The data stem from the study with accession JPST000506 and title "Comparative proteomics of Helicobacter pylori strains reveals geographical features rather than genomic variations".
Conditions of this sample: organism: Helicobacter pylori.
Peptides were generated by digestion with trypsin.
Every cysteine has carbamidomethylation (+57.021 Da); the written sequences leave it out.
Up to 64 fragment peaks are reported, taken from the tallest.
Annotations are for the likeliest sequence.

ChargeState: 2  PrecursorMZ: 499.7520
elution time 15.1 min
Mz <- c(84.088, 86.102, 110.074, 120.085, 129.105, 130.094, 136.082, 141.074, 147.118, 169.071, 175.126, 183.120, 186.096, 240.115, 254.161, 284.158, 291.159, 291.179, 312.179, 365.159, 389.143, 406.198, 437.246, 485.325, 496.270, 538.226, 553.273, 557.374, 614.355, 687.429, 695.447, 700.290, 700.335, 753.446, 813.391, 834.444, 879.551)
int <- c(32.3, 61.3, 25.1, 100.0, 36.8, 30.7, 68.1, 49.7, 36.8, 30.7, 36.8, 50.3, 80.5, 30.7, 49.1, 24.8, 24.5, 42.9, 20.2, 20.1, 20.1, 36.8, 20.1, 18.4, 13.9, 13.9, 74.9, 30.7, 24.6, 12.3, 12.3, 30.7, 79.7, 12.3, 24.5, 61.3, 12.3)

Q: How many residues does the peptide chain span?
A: Length: 9 residues.

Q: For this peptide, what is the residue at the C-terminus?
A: Lysine, K.

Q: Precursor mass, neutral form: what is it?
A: By the relation M = (m/z − 1.00728) × 2, M is 997.489 Da.

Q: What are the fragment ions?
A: 147.118 (y1) | 291.159 (y3) | 406.198 (y4) | 553.273 (y5) | 700.335 (y6) | 813.391 (y7) | 186.096 (b2) | 129.105 (y1-H2O)

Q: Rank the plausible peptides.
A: ANIFFDGSK
Reliability: 0.99